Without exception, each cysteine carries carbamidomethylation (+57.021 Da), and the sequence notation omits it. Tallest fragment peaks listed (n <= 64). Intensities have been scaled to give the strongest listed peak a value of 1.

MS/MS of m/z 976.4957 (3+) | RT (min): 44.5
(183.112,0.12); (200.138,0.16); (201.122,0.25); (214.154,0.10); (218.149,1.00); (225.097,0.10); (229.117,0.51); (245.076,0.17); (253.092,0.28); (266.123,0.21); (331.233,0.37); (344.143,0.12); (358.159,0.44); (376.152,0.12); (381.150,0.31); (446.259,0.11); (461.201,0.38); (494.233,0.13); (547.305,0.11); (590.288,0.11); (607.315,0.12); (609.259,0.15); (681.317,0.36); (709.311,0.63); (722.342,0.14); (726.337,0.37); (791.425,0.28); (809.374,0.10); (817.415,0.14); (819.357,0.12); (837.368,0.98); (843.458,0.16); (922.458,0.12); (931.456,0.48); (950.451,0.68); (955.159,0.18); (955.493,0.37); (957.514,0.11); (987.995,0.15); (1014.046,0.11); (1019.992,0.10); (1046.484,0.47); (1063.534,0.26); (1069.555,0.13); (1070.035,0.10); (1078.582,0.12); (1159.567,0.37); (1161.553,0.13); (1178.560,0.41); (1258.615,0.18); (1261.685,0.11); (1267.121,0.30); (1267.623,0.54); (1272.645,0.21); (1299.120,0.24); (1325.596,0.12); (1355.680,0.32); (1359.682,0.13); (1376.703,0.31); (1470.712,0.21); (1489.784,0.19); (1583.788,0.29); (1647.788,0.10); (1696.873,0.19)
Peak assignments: 200.138: y2-18; 201.122: a2; 218.149: y2; 225.097: internal-DH-28; 229.117: b2; 245.076: internal-DE; 253.092: internal-DH; 266.123: internal-HQ; 331.233: y3; 344.143: internal-DEV; 358.159: b3; 376.152: internal-LDM[Oxidation]; 381.150: internal-DHQ; 446.259: y4; 461.201: internal-PFTD; 494.233: internal-DHQI; 547.305: y5; 681.317: a6; 709.311: b6; 791.425: y7; 809.374: a7; 819.357: b7-18; 837.368: b7; 922.458: a8; 950.451: b8; 955.159: precursor-64(3+); 955.493: precursor-64(3+)+i; 1063.534: b9; 1178.560: b10; 1261.685: y11; 1299.120: b22(2+); 1325.596: b11; 1359.682: y12-17; 1376.703: y12; 1489.784: y13
ID: LDEVDHQILDM[Oxidation]LIDNTRVPFTDIAK
Chance of being right: 0.99
Other possibilities: none
Chemical formula: C128H207N33O43S
Theoretical neutral mass: 2926.4746 Da
Intensity explained: 63%
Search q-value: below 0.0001
Source protein: Transcriptional regulator, AsnC family (Fjoh_2805, A5FG46)
Residues: 6-30
Taxon: Flavobacterium johnsoniae
Measured neutral mass: 2926.465 Da

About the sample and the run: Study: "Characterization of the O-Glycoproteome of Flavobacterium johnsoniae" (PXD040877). The biological source of the sample is Flavobacterium johnsoniae UW101. Recorded for this sample: strain: UW101; material: soluble fraction; extract: SDS-PAGE gel bands, trypsin digest. Protein cleavage by trypsin. Note that the instrument was Orbitrap Fusion Lumos.